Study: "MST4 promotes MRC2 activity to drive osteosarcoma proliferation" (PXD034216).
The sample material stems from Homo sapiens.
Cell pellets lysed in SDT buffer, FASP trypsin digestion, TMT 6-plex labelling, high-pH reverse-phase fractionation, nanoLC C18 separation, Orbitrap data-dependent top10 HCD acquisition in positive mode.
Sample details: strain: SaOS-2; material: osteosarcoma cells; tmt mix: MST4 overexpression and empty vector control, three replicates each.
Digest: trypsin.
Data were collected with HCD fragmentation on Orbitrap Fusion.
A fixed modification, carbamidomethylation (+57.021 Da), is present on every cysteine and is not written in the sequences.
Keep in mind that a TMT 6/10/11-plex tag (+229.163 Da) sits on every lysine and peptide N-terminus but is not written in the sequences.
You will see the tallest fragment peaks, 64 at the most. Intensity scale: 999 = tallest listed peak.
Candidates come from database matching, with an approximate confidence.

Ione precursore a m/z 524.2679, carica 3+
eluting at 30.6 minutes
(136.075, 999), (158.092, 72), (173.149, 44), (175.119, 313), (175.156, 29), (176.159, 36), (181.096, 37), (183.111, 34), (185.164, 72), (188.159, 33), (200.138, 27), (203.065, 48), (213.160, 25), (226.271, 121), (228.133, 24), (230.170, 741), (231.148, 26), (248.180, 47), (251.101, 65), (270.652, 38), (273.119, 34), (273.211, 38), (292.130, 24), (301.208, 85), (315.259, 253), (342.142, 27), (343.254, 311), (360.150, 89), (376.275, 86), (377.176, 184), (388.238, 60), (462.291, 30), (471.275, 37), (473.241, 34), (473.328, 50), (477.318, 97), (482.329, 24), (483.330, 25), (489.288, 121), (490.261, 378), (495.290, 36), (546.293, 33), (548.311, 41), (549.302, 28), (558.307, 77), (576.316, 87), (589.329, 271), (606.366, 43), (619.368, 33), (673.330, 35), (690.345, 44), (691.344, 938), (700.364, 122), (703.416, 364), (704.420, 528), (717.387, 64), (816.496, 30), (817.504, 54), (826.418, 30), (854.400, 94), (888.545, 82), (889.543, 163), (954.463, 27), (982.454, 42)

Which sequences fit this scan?
ASTSDYQVISDR
Estimated confidence: confident, 99%

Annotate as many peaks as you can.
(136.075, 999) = imm Y, (158.092, 72) = y1-NH3, (173.149, 44) = ?, (175.119, 313) = y1, (175.156, 29) = ?, (176.159, 36) = ?, (181.096, 37) = ?, (183.111, 34) = ?, (185.164, 72) = internal VI-CO, (188.159, 33) = ?, (200.138, 27) = internal QV-CO, (203.065, 48) = internal SD, (213.160, 25) = internal VI, (226.271, 121) = ?, (228.133, 24) = internal QV, (230.170, 741) = whole tag, (231.148, 26) = ?, (248.180, 47) = ?, (251.101, 65) = ?, (270.652, 38) = ?, (273.119, 34) = y2-NH3, (273.211, 38) = a1, (292.130, 24) = internal YQ, (301.208, 85) = b1, (315.259, 253) = ?, (342.142, 27) = ?, (343.254, 311) = ?, (360.150, 89) = y3-NH3, (376.275, 86) = ?, (377.176, 184) = y3, (388.238, 60) = b2, (462.291, 30) = ?, (471.275, 37) = b3-H2O, (473.241, 34) = ?, (473.328, 50) = ?, (477.318, 97) = ?, (482.329, 24) = ?, (483.330, 25) = ?, (489.288, 121) = b3, (490.261, 378) = y4, (495.290, 36) = ?, (546.293, 33) = ?, (548.311, 41) = ?, (549.302, 28) = ?, (558.307, 77) = b4-H2O, (576.316, 87) = b4, (589.329, 271) = y5, (606.366, 43) = ?, (619.368, 33) = ?, (673.330, 35) = b5-H2O, (690.345, 44) = ?, (691.344, 938) = b5, (700.364, 122) = y6-NH3, (703.416, 364) = ?, (704.420, 528) = ?, (717.387, 64) = y6, (816.496, 30) = ?, (817.504, 54) = ?, (826.418, 30) = a6, (854.400, 94) = b6, (888.545, 82) = ?, (889.543, 163) = ?, (954.463, 27) = ?, (982.454, 42) = ?

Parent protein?
Nucleoporin NUP35 (NUP35, Q8NFH5), residues 295 to 306.

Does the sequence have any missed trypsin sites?
There are none.

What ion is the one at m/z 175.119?
The peak at m/z 175.119 belongs to y1, i.e. the last residue (R), charge 1+.

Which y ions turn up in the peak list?
y1, y3, y4, y5 and y6.